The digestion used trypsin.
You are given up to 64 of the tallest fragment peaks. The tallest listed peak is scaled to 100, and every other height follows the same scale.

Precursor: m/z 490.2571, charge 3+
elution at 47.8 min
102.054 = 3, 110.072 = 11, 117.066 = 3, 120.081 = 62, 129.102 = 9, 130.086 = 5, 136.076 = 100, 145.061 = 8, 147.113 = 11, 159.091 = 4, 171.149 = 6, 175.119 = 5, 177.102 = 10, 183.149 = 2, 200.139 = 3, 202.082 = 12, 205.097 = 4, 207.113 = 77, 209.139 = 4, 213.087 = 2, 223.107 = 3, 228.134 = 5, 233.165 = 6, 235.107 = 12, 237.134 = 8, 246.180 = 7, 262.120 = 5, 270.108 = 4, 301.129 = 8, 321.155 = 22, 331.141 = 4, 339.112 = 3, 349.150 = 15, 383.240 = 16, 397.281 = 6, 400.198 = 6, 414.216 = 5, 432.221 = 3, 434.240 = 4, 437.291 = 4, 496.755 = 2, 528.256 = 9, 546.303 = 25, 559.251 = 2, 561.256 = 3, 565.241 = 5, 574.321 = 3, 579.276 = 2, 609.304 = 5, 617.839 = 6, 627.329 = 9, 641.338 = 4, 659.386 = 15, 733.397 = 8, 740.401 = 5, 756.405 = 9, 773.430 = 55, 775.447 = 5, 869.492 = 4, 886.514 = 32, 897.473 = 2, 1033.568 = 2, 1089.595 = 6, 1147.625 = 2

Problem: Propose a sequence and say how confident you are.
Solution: AYSGGFINLYHVK (confidence 99%)

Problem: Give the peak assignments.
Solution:
ion	m/z
y1	147.113
y2	246.180
y3	383.240
y4	546.303
y5	659.386
y6	773.430
y7	886.514
y10	1147.625
y10(2+)	574.321
b2	235.107
y1-18	129.102
y1-17	130.086
y6-17	756.405
y7-17	869.492
b6-18	565.241
a2	207.113
internal-SG-28	117.066
internal-SG	145.061
internal-GF-28	177.102
internal-IN-28	200.139
internal-SGG	202.082
internal-GF	205.097
internal-HV-28	209.139
internal-IN	228.134
internal-HV	237.134
internal-GGF	262.120
internal-YH	301.129
internal-SGGF	349.150
internal-YHV	400.198
internal-LYH	414.216
internal-GFIN	432.221
internal-NLYH	528.256
H immonium	110.072
F immonium	120.081
Y immonium	136.076

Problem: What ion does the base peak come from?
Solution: m/z 136.076 represents Y immonium, namely the immonium ion of tyrosine.

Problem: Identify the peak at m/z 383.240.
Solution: It is y3 at m/z 383.240: the last 3 residues (HVK), charge 1+.

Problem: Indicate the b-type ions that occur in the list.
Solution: b2.